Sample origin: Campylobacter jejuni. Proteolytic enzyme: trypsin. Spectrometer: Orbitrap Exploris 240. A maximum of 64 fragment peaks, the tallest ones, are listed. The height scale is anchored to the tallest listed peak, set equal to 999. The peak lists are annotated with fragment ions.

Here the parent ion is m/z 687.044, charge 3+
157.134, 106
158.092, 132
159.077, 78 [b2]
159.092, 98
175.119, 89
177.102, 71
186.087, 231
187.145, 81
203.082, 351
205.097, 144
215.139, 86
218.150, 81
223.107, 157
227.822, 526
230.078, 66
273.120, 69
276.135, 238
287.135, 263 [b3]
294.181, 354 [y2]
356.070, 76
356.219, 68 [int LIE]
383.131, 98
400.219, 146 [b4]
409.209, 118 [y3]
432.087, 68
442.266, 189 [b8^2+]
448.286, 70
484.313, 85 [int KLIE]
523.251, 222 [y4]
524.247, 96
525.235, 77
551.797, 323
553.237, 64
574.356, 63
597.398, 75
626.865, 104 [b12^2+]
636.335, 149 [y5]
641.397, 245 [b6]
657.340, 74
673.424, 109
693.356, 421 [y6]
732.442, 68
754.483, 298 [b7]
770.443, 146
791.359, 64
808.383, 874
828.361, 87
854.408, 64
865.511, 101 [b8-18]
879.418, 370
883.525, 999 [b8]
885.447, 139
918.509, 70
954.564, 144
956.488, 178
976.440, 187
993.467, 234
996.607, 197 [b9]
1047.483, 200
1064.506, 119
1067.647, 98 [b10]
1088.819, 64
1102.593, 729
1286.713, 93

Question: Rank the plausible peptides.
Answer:
#1 TGQIKLIEIANANGINDFK (prob. 99%)

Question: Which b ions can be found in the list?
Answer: b2, b3, b4, b6, b7, b8, b9, b10 and b12.

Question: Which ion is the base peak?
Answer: m/z 883.525: b8, the first 8 residues (TGQIKLIE), charge 1+.

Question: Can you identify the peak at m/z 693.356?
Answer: mz=693.356; ion=y6; description=the last 6 residues (GINDFK), charge 1+

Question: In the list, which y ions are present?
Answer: y2, y3, y4, y5 and y6.